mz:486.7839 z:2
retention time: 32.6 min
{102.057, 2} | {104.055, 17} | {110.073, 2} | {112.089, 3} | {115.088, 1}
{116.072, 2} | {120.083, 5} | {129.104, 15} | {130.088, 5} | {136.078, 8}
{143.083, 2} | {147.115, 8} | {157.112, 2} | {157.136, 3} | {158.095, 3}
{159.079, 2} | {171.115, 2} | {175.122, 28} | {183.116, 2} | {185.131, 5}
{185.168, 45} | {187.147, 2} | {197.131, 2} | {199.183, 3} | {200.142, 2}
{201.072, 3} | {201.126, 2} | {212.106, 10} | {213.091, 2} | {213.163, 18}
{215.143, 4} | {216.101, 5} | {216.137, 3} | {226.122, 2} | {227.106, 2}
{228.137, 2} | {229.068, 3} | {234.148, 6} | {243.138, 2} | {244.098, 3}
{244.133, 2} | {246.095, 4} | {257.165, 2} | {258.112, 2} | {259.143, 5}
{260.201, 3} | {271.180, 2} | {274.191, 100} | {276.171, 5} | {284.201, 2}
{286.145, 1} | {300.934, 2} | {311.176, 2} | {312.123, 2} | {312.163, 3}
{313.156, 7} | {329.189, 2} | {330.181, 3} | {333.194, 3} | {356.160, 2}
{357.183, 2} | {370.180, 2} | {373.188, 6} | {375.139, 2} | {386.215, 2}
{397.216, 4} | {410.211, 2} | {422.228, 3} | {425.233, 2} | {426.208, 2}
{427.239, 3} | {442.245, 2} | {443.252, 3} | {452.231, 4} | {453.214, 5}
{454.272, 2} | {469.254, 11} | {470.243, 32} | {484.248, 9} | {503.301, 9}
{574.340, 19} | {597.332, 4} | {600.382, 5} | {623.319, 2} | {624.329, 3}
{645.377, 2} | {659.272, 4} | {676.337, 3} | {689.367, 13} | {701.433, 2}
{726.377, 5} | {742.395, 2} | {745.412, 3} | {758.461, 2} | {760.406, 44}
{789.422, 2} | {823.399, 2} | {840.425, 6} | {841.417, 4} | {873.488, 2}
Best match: VIAN[Deamidated]AGIASR
Match confidence: 0.99
Modifications: deamidation on N4 | Chemical formula: C41H73N13O14 | Calculated mass: 971.5400 Da | Mass error: +13.6 ppm | Share of listed intensity explained: 32% | From protein: Pseudouridine synthase (rluB, A0A1D2LJ05) | Location: 7-16 | Stretches of unproven order: G6-I7, A8-S9
Peak labels: imm. R-NH3 = 112.089; y1-H2O = 157.112; y1-NH3 = 158.095; y1 = 175.122; a2 = 185.168; b2 = 213.163; internal N[Deamidated]AG = 244.098; internal AN[Deamidated]A = 258.112; b3 = 284.201; internal GIAS = 329.189; y3 = 333.194; internal N[Deamidated]AGI = 357.183; y5 = 503.301; y6 = 574.340; y7 = 689.367; y8-H2O = 742.395; y8 = 760.406; y9 = 873.488

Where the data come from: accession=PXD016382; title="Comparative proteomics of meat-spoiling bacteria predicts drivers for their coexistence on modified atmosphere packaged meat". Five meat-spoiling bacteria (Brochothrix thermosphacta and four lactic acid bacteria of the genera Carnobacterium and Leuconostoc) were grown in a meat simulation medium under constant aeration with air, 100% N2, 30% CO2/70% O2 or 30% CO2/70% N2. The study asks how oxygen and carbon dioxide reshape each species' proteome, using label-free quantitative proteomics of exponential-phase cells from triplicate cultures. Enzyme used for proteolysis: trypsin. Note that the data were acquired on Q Exactive HF-X with HCD fragmentation.